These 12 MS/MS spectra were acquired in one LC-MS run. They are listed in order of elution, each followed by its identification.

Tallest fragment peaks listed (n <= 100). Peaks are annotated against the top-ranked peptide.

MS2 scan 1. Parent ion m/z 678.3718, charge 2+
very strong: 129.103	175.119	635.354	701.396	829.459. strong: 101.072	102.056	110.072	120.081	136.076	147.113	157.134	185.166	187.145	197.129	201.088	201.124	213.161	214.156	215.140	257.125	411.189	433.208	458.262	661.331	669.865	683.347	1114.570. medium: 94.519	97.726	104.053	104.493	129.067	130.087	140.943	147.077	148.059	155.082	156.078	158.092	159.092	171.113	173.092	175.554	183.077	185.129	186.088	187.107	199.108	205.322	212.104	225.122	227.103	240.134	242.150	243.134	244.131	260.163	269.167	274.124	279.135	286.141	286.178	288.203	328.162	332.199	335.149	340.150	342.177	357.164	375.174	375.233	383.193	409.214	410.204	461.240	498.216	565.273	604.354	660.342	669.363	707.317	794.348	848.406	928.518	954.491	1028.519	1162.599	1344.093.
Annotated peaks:
101.072	a1
158.092	y1-NH3
175.119	y1
214.156	a2
225.122	b2-NH3
242.150	b2
286.141	internal DAV
288.203	y2
340.150	b3-NH3
375.233	y3
410.204	b4-H2O
411.189	b4-NH3
669.363	precursor-H2O++
669.865	precursor-NH3++
701.396	y7
829.459	y8
928.518	y9
1114.570	y11
Top hit: QLDAVQPGTASLR
Est. probability: 0.99
Formula: C57H98N18O20
Bonds covered: 7 of 12
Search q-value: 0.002
Protein: Charged multivesicular body protein 1a (NEMVEDRAFT_v1g173335, A7SQW1)

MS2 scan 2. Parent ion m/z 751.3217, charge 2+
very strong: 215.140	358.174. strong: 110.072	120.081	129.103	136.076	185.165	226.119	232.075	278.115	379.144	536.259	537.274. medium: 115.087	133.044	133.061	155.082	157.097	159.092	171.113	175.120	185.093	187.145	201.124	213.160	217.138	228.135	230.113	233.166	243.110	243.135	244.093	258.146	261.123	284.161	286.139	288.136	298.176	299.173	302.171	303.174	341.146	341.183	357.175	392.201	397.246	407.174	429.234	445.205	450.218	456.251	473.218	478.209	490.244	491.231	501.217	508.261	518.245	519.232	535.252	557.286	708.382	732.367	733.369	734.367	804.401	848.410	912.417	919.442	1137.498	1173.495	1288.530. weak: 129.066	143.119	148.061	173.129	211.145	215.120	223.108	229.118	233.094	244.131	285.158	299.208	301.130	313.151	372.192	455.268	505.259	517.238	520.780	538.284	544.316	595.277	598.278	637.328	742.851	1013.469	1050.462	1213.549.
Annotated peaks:
120.081	imm. F
133.044	imm. C(cam)
175.120	y1
303.174	y2
544.316	y4
804.401	y6
919.442	y7
1050.462	y8
1137.498	y9
Top hit: FGC(cam)SMDMELQQR
Est. probability: 0.90
Formula: C60H96N18O21S3
Bonds covered: 7 of 11
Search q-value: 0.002
Protein: Clathrin/coatomer adaptor adaptin-like N-terminal domain-containing protein (NEMVEDRAFT_v1g102295, A7S2T7)

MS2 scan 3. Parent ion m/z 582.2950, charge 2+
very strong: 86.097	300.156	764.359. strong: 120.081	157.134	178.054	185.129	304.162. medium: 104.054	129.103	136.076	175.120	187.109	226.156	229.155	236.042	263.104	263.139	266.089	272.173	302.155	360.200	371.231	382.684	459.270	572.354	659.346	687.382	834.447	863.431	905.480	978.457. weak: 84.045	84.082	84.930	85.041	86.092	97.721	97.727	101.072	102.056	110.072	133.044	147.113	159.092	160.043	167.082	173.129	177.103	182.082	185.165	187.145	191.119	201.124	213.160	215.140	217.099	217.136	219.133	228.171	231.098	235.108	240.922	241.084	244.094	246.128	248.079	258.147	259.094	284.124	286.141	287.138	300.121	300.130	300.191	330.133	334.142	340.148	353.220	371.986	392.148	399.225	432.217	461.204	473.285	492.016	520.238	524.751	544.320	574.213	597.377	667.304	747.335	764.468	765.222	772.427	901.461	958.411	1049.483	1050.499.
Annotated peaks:
84.045	imm. E-H2O
86.097	imm. L/I
101.072	imm. Q
102.056	a1
120.081	imm. F
175.120	y1
231.098	a2
241.084	b2-H2O
259.094	b2
330.133	b3
334.142	internal AFD
360.200	y3
459.270	y4
572.354	y5
574.213	b5-H2O
687.382	y6
834.447	y7
905.480	y8
Top hit: EEAFDLVGQR
Est. probability: 0.99
Formula: C50H78N14O18
Bonds covered: 7 of 9
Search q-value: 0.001
Protein: Acyl-coenzyme A oxidase (NEMVEDRAFT_v1g170851, A7SI32)

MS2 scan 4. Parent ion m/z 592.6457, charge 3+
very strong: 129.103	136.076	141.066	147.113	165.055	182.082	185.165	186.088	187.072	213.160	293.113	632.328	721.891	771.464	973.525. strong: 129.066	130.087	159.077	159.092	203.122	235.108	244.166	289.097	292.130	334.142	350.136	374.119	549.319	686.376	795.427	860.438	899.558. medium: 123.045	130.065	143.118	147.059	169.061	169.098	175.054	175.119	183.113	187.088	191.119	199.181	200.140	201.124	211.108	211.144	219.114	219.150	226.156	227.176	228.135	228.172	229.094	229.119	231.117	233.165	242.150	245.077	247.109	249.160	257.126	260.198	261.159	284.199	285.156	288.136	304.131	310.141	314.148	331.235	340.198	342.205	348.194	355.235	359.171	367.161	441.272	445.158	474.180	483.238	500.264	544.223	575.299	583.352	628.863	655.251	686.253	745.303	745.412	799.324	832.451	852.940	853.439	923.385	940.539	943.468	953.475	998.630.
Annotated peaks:
129.103	y1-H2O
130.087	y1-NH3
147.113	y1
159.077	a2
169.061	b2-H2O
187.072	b2
260.198	y2
331.235	y3
334.142	b3
374.119	internal DEE
441.272	y8-H2O++
445.158	internal ADEE
628.863	y11++
686.376	y12++
721.891	y13++
771.464	y7
795.427	y14++
852.940	y15++
853.439	y15++ isotope
899.558	y8
998.630	y9
Top hit: ADFADEEVKPETLAIK
Est. probability: 0.99
Formula: C79H126N18O28
Bonds covered: 11 of 15
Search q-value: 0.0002
Protein: RanBD1 domain-containing protein (NEMVEDRAFT_v1g185023, A7S303)

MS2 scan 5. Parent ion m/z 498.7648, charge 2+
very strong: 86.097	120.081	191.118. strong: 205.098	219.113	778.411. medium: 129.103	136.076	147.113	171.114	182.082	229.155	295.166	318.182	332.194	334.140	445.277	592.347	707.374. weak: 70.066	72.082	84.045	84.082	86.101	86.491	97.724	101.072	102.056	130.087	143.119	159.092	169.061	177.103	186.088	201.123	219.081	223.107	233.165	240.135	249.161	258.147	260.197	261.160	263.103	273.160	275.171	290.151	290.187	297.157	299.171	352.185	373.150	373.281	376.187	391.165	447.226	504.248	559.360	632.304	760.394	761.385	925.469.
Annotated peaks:
84.045	imm. Q-NH3
84.082	imm. K-NH3
86.097	imm. L/I
101.072	imm. Q
120.081	imm. F
129.103	y1-H2O
130.087	y1-NH3
143.119	internal LG-CO
147.113	y1
171.114	internal LG
186.088	internal GQ
191.118	a2
219.113	b2
233.165	internal FL-CO
258.147	y2-NH3
261.160	internal FL
263.103	internal DF
275.171	y2
290.151	b3
299.171	internal LGQ
318.182	internal FLG
332.194	y3
334.140	internal FAD
376.187	internal DFL
445.277	y4
447.226	internal ADFL
592.347	y5
707.374	y6
760.394	y7-H2O
761.385	y7-NH3
778.411	y7
Top hit: AFADFLGQK
Est. probability: 0.99
Formula: C47H69N11O13
Bonds covered: 7 of 8
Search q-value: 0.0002
Protein: glutathione transferase (NEMVEDRAFT_v1g184426, A7S183)

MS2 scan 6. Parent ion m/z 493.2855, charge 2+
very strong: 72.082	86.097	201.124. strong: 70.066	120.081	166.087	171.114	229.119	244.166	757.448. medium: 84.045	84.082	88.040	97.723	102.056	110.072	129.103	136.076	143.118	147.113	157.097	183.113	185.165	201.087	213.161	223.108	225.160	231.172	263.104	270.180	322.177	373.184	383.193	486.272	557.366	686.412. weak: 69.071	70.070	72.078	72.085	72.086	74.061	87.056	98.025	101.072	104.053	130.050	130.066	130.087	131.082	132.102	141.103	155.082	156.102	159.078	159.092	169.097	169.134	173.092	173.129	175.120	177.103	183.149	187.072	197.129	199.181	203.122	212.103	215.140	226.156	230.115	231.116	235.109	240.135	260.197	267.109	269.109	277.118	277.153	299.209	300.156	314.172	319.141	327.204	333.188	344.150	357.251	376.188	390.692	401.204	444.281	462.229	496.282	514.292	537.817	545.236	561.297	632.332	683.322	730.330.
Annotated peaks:
70.066	imm. P
84.045	imm. E-H2O
84.082	imm. K-NH3
86.097	imm. L/I
88.040	a1
102.056	imm. E
129.103	y1-H2O
130.087	y1-NH3
147.113	y1
173.092	internal AE-CO
201.087	internal AE
201.124	a2
226.156	y2-H2O
229.119	b2
244.166	y2
270.180	y5-H2O++
300.156	b3
314.172	internal IAE
357.251	y3
401.204	internal AELS
444.281	y4
557.366	y5
686.412	y6
757.448	y7
Top hit: DIAELSLPK
Est. probability: 0.99
Formula: C44H76N10O15
Bonds covered: 7 of 8
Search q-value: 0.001

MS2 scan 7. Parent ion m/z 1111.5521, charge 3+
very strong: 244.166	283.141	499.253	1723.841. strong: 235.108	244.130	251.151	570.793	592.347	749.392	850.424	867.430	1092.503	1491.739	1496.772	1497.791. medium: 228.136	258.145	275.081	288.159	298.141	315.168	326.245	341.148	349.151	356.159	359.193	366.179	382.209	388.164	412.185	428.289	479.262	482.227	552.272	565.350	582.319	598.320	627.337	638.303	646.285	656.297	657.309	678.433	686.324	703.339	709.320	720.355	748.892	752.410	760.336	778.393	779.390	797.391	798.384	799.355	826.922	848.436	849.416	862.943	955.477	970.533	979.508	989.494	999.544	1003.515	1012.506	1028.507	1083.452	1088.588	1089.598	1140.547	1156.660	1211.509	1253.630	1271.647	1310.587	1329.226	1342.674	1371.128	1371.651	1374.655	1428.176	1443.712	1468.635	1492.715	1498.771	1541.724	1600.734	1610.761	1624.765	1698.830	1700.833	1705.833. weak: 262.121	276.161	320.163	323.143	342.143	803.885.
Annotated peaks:
251.151	b2
258.145	y2-H2O
276.161	y2
366.179	b3
388.164	y3-NH3
479.262	b4
552.272	y4
570.793	b10++
592.347	b5
627.337	b11++
826.922	b15++
955.477	b18++
1003.515	b9
1083.452	y8
1211.509	y9
1310.587	y10
1371.128	y24++
1541.724	y27++
Top hit: HIDILPENAHILDGNAADLVQEC(cam)NQFEEK
Est. probability: 0.90
Formula: C143H222N40O50S
Bonds covered: 14 of 28
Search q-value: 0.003

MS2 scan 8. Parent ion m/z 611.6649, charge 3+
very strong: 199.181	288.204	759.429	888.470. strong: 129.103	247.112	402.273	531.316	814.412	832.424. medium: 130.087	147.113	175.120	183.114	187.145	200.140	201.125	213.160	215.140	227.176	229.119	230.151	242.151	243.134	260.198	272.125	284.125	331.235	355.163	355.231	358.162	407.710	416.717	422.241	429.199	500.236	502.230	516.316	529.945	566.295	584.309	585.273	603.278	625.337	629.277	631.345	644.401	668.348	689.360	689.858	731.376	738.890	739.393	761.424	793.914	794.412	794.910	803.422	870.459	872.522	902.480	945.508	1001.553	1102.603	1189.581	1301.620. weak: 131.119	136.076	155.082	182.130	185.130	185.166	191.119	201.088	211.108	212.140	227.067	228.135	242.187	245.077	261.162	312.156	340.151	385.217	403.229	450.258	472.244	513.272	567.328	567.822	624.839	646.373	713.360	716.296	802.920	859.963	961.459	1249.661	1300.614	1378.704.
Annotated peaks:
129.103	y1-H2O
130.087	y1-NH3
147.113	y1
212.140	b2-H2O
230.151	b2
242.187	y2-H2O
260.198	y2
272.125	internal EAA
284.125	internal PGE
331.235	y3
340.151	internal LED-H2O
355.163	internal PGEA
358.162	internal LED
402.273	y4
407.710	b8-H2O++
416.717	b8++
429.199	internal DIEA
502.230	internal PGEAF
513.272	b5
531.316	y5
566.295	b6-H2O
584.309	b6
603.278	internal PGEAFT
625.337	y11++
644.401	y6
713.360	b7-H2O
731.376	b7
759.429	y7
814.412	b8-H2O
832.424	b8
870.459	y8-H2O
888.470	y8
945.508	b9
1001.553	y9
1102.603	y10
1189.581	b11
1249.661	y11
Top hit: KTPGEAFTLEDIEAALK
Est. probability: 0.99
Formula: C82H133N19O28
Bonds covered: 13 of 16
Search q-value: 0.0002
Protein: Alanine--glyoxylate aminotransferase (NEMVEDRAFT_v1g112567, A7SBV0)

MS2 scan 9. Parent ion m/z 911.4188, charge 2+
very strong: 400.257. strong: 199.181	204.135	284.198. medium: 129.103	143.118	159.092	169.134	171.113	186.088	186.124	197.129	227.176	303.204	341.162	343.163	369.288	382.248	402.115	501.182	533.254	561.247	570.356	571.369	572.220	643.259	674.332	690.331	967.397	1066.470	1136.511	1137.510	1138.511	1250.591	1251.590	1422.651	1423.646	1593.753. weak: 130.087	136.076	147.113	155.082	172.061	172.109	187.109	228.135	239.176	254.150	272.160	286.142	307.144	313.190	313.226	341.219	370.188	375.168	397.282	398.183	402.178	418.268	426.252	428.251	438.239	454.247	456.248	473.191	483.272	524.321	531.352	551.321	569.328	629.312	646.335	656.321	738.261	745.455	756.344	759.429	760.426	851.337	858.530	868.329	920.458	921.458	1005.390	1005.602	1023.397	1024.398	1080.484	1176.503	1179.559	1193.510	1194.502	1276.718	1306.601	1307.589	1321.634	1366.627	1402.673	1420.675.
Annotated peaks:
129.103	y1-H2O
130.087	y1-NH3
147.113	y1
172.061	b1
307.144	y2
402.115	b3
473.191	a4
501.182	b4
572.220	b5
643.259	b6
756.344	b7
868.329	y8
967.397	y9
1066.470	y10
1179.559	y11
1250.591	y12
1251.590	y12 isotope
1321.634	y13
1366.627	b14-H2O
1402.673	y14-H2O
Top hit: (ac)-EDDVAALVVDNGSGMC(cam)K
Est. probability: 0.90
Formula: C73H120N20O30S2
Bonds covered: 10 of 16
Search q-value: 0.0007
Protein: Actin (NEMVEDRAFT_v1g169611, A7SEB1)

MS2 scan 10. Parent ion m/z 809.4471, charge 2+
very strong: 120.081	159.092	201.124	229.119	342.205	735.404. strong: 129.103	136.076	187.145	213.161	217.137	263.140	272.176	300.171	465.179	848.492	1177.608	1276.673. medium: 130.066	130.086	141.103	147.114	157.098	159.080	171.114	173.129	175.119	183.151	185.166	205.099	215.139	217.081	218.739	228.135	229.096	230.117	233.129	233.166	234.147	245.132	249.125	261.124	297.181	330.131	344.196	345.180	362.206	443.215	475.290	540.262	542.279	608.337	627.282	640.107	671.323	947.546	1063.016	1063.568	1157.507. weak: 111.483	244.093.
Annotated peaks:
129.103	y1-H2O
130.086	y1-NH3
136.076	imm. Y
147.114	y1
185.166	internal LV-CO
201.124	a2
213.161	internal LV
229.119	b2
233.129	internal PY-CO
234.147	y2
261.124	internal PY
330.131	internal VDD
342.205	b3
344.196	y3-H2O
345.180	y3-NH3
362.206	y3
443.215	internal LVDD
475.290	y4
671.323	b6
735.404	y6
848.492	y7
947.546	y8
1177.608	y10
1276.673	y11
Top hit: DLLVDDVLPYLQSK
Est. probability: 0.99
Formula: C74H120N16O24
Bonds covered: 10 of 13
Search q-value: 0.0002
Protein: CARD domain-containing protein (NEMVEDRAFT_v1g160179, A7RLM8)

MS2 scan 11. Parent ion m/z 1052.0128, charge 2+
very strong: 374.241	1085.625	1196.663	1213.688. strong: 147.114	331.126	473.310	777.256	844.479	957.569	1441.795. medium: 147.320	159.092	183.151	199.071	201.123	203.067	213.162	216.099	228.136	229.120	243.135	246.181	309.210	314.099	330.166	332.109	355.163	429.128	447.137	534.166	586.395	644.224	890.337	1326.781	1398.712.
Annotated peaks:
147.114	y1
201.123	internal DI-CO
203.067	b2
213.162	internal LV
216.099	internal SQ
228.136	internal VGA
229.120	internal DI
243.135	internal LE
246.181	y2
314.099	b3-H2O
331.126	internal DSQ
332.109	b3
374.241	y4
429.128	b4-H2O
447.137	b4
473.310	y5
534.166	b5
586.395	y6
644.224	b6-H2O
777.256	b7
844.479	y8
890.337	b8
957.569	y9
1085.625	y11
1196.663	y12-NH3
1213.688	y12
1326.781	y13
1441.795	y14
Top hit: DSEDSQDIQGALEELVGAVK
Est. probability: 0.99
Formula: C87H143N23O37
Bonds covered: 15 of 19
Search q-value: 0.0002
Protein: FERM, RhoGEF and pleckstrin domain-containing protein 2 (NEMVEDRAFT_v1g216385, A7SRN5)

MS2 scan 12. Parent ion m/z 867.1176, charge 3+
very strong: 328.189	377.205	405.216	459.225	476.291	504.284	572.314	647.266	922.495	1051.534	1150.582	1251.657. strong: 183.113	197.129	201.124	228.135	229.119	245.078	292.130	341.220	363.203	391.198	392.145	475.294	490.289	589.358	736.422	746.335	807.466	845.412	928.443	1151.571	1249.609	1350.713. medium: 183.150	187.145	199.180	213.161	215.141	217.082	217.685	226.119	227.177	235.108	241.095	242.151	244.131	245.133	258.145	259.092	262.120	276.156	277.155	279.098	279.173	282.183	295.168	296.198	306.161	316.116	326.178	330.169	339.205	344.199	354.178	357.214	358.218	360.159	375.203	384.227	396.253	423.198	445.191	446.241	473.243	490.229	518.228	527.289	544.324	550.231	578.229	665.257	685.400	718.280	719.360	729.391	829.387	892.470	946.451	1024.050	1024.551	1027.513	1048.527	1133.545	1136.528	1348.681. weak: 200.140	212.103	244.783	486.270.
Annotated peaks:
200.140	a3
226.119	internal PGA
228.135	b3
258.145	y2-H2O
276.156	y2
292.130	internal GAY
316.116	internal EDA
328.189	internal EVV
330.169	internal TVE
339.205	internal LPGA
363.203	a4
377.205	y3
391.198	b4
405.216	internal GAYL
445.191	internal TVED
476.291	a5
486.270	b5-H2O
490.289	y4
504.284	b5
518.228	internal PGAYE
589.358	y5
647.266	internal PGAYEE
729.391	b8
736.422	y6
807.466	y7
892.470	b9
922.495	y8
1048.527	y19++
1051.534	y9
1150.582	y10
1249.609	b12
1251.657	y11
1348.681	b13
1350.713	y12
Top hit: VGAYLPGAYEEVVTVEDAFVLTEK
Est. probability: 0.99
Formula: C120H183N25O39
Bonds covered: 16 of 23
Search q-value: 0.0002
Protein: Major vault protein (NEMVEDRAFT_v1g190506, A7SJL4)

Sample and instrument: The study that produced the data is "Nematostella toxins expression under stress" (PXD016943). Source organism: Nematostella vectensis. Three female polyps per tube frozen in liquid nitrogen, lysed in 8 M urea/400 mM ammonium bicarbonate, centrifuged, BCA assay; 10 µg protein analysed by LC-MS/MS on Q Exactive Plus, label-free quantification, technical triplicates. Sample details: material: whole polyps (3 females pooled); strain: North Carolina population; treatment: control (20 °C, normal conditions). The enzyme used for digestion was trypsin. The fragmentation method was HCD.